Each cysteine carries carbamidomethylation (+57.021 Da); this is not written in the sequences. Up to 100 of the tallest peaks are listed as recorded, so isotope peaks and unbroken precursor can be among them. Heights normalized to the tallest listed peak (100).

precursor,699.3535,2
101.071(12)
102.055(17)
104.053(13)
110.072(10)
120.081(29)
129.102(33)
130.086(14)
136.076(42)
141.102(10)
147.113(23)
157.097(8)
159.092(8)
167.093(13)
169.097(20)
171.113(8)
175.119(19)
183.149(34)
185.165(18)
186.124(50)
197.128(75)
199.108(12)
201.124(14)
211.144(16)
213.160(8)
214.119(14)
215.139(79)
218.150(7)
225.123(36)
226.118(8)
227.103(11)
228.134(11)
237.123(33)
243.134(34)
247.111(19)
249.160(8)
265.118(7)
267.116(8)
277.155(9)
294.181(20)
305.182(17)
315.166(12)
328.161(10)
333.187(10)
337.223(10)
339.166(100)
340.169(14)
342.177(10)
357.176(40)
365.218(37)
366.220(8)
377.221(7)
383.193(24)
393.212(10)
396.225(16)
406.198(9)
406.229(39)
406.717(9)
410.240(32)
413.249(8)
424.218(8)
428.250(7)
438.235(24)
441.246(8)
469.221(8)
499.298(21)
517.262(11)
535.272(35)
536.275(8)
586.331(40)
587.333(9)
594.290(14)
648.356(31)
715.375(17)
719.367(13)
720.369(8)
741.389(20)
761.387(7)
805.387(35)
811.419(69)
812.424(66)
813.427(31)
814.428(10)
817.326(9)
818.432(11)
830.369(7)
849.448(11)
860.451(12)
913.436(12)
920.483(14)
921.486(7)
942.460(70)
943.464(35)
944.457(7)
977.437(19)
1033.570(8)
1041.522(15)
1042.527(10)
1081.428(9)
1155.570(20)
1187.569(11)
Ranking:
1) ELNVMYIETSAK 0.99
Elemental formula: C61H100N14O21S
Error: +1.2 ppm
Share of listed intensity explained: 48%
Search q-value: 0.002
Protein: Ras-related protein Rab-41 (rab41, A0A8P4KTM5)
Residues: 150-161
Neutral mass: 1396.692 Da
Order not shown by the fragments: E1-L2
Annotation: 147.113 = y1; 218.150 = y2; 305.182 = y3; 406.229 = y4; 535.272 = y5; 648.356 = y6; 811.419 = y7; 942.460 = y8; 1041.522 = y9; 1155.570 = y10; 243.134 = b2; 357.176 = b3; 129.102 = y1-H2O; 130.086 = y1-NH3; 201.124 = y2-NH3; 517.262 = y5-H2O; 225.123 = b2-H2O; 339.166 = b3-H2O; 438.235 = b4-H2O; 102.055 = a1; 215.139 = a2; 406.198 = internal YIE; 104.053 = immonium M; 136.076 = immonium Y; 340.169 = b3-H2O M+1; 536.275 = y5 M+1; 812.424 = y7 M+1; 813.427 = y7 M+2; 814.428 = y7 M+3; 943.464 = y8 M+1; 1042.527 = y9 M+1

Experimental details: Species: Dicentrarchus labrax. Protease for the digest: trypsin. Acquisition instrument: Q Exactive.